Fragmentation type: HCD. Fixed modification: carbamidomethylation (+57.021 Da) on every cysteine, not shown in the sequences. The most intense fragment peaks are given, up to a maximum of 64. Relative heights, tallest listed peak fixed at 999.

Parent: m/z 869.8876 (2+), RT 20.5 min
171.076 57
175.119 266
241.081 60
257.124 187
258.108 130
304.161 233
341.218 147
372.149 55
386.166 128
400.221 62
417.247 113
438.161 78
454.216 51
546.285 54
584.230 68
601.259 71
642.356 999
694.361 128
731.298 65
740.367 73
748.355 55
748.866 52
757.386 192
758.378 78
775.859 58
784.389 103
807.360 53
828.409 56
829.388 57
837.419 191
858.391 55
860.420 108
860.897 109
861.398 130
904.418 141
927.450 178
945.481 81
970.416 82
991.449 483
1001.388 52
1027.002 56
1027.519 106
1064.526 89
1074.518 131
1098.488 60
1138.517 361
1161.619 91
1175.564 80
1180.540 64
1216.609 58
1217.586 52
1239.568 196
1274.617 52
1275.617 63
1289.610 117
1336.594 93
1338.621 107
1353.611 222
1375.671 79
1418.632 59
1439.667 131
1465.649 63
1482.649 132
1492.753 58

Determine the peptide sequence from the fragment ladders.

The precursor ion at m/z 869.8876 carries charge 2+, so its neutral mass is 1737.761 Da.

y series, read from the C-terminus, beginning at water plus a proton (19.018):
y1 175.119: +156.101 = R
y2 304.161: +129.042 = E
y3 417.247: +113.086 = L/I
y5 642.356: +225.109 = perhaps P + Q (order unknown)
y6 757.386: +115.030 = D
y7 904.418: +147.032 = M(+15.99)
y8 991.449: +87.031 = S
y9 1138.517: +147.068 = F
y10 1239.568: +101.051 = T
y11 1353.611: +114.043 = N
y12 1482.649: +129.038 = E
Last y ion to MH+: 256.12 = possibly Q + Q

For the b series, read from the N-terminus and start from a proton (1.007):
b 257.124: +256.117 = possibly Q + Q
b 386.166: +129.042 = E
b 601.259: +215.093 = perhaps N + T, or Q + S (order unknown)

Together the steps give <256.117>ENTFSM[Oxidation]D<225.109>LER, with each open stretch written as its mass. L is written for L/I.

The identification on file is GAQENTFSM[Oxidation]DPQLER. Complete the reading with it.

GAQ accounts for the 256.117 gap (calc. 256.117).
PQ accounts for the 225.109 gap (calc. 225.111).
Total: 1737.763 Da calculated, 1737.761 Da from the precursor.

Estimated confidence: firm
Fragment matches: 175.119 (y1) | 257.124 (b3) | 258.108 (int(QE)) | 304.161 (y2) | 372.149 (int(QEN)) | 386.166 (b4) | 400.221 (y3-NH3) | 417.247 (y3) | 584.230 (b6-NH3) | 601.259 (b6) | 642.356 (y5) | 731.298 (b7-NH3) | 757.386 (y6) | 904.418 (y7) | 927.450 (y8-CH4SO) | 991.449 (y8) | 1074.518 (y9-CH4SO) | 1138.517 (y9) | 1175.564 (y10-CH4SO) | 1239.568 (y10) | 1289.610 (y11-CH4SO) | 1336.594 (y11-NH3) | 1353.611 (y11) | 1482.649 (y12)